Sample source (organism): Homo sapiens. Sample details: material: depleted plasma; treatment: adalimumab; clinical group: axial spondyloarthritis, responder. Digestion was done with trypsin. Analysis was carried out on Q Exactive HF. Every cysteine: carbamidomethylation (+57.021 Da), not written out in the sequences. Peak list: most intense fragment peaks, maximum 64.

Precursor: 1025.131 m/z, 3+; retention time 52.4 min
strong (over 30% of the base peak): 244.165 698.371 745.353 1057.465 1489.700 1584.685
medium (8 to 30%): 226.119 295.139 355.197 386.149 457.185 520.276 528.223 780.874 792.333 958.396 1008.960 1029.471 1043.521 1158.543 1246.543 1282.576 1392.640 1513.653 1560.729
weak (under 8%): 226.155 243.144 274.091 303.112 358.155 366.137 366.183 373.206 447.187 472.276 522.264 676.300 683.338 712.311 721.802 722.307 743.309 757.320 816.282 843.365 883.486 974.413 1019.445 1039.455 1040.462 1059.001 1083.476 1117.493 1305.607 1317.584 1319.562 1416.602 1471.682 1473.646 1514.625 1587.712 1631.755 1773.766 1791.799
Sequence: KLYDYCDVPQCAAPSFDCGKPQ[Deamidated]VEPK (98%)
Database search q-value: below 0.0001; Source protein: Plasminogen (PLG, P00747); Protein positions: 550-575; Measured neutral mass: 3072.371 Da; Order not fixed by the main ion series: K1-L2, Y3-D4, P9-Q10, G19-K20, P21-Q22, P25-K26
Matched peaks:
internal PQ	226.12
y2-H2O	226.16
y2	244.17
internal CAA	303.11
y3-H2O	355.20
y3	373.21
internal PQC	386.15
internal PSFD	447.19
internal PQCA	457.19
y4	472.28
b4	520.28
y9 2+	522.26
internal PQCAA	528.22
b5	683.34
y6	698.37
b11 2+	721.80
b11 2+ isotope	722.31
y13 2+	745.35
b12 2+	757.32
y14 2+	780.87
b6	843.37
y8	883.49
b7	958.40
y18 2+	1008.96
p-NH3 3+	1019.45
a8	1029.47
b8-H2O	1039.46
b8-H2O isotope	1040.46
y9	1043.52
b8	1057.47
y10	1158.54
b10	1282.58
y11	1305.61
y12	1392.64
y24 2+	1416.60
y13-H2O	1471.68
y13	1489.70
b12	1513.65
y14	1560.73
b13	1584.69
y15	1631.76
y16	1791.80